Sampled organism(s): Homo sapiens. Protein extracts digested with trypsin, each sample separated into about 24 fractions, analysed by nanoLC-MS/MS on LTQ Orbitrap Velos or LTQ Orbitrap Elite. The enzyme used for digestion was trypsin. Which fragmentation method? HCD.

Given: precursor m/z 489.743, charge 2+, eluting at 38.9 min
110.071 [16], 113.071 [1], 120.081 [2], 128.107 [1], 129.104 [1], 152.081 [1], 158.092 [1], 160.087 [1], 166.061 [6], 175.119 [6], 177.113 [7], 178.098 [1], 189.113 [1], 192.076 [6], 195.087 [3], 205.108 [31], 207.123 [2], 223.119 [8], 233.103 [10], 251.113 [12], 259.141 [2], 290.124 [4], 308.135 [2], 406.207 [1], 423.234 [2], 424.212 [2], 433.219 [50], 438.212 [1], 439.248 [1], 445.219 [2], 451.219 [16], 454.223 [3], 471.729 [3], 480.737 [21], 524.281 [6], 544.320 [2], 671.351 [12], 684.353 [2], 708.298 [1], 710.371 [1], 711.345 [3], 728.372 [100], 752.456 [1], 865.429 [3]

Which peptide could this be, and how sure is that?
[Acetyl]-AHGFTFTR
Match probability: 99%
Alternatives: n/a

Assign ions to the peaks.
110.071 [immonium H], 120.081 [immonium F], 158.092 [y1-NH3], 175.119 [y1], 195.087 [int(HG)], 223.119 [a2], 233.103 [b2-H2O], 251.113 [b2], 259.141 [y2-NH3], 290.124 [b3-H2O], 308.135 [b3], 406.207 [y3-NH3], 423.234 [y3], 424.212 [y7-H2O(2+)], 433.219 [y7(2+)], 480.737 [p-H2O(2+)], 524.281 [y4], 671.351 [y5], 711.345 [y6-NH3], 728.372 [y6], 865.429 [y7]

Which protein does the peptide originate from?
Pyruvate dehydrogenase E1 component subunit alpha, somatic form, mitochondrial (PDHA1, P08559), residues 120 to 127.

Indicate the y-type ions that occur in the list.
y1, y3, y4, y5, y6 and y7.

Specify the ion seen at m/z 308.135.
m/z 308.135: b3, the first 3 residues (AHG), charge 1+.

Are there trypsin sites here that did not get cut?
Count: 0.